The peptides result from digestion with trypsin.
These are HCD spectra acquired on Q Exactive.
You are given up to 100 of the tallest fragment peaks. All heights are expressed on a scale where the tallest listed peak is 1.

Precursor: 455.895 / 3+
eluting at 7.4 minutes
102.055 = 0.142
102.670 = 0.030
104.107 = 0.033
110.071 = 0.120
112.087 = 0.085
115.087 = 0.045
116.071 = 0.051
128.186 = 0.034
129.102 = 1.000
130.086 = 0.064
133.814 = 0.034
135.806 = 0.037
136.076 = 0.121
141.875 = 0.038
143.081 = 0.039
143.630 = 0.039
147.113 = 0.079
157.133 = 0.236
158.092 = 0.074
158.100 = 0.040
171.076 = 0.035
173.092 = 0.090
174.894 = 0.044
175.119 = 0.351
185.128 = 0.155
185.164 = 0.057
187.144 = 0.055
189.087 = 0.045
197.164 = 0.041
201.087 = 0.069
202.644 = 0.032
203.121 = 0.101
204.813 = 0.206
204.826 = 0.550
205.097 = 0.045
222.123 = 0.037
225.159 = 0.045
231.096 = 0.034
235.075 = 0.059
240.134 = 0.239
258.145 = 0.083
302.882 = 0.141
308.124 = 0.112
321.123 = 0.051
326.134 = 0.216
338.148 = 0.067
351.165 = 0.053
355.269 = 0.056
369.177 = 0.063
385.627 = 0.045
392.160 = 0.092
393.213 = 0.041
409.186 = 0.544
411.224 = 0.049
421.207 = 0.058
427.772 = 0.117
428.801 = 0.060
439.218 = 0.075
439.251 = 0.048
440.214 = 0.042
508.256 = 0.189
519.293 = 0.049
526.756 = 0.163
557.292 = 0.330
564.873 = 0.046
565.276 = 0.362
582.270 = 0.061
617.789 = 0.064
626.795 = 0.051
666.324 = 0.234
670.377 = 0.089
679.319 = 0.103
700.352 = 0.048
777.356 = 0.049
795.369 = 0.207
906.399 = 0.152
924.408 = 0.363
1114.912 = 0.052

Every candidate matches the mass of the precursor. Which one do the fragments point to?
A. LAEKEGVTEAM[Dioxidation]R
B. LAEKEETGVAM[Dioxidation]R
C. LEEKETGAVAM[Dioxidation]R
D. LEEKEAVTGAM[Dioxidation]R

B
The number of matched b and y ions is 9 for A, 13 for B, 7 for C and 8 for D.

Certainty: 0.90
Annotation: y1 (175.119) | y2 (338.148) | y3 (409.186) | y3^2+ (205.097) | y4 (508.256) | y5 (565.276) | y6 (666.324) | y7 (795.369) | y8 (924.408) | y9^2+ (526.756) | y11^2+ (626.795) | b2 (185.128) | b6 (700.352) | y1-NH3 (158.092) | y2-NH3 (321.123) | y3-NH3 (392.160) | y7-H2O (777.356) | y8-H2O (906.399) | y10-H2O^2+ (582.270) | y11-H2O^2+ (617.789) | a2 (157.133) | internal TGV-H2O (240.134) | internal TGV (258.145) | Imm-E (102.055) | Imm-R-NH3 (112.087)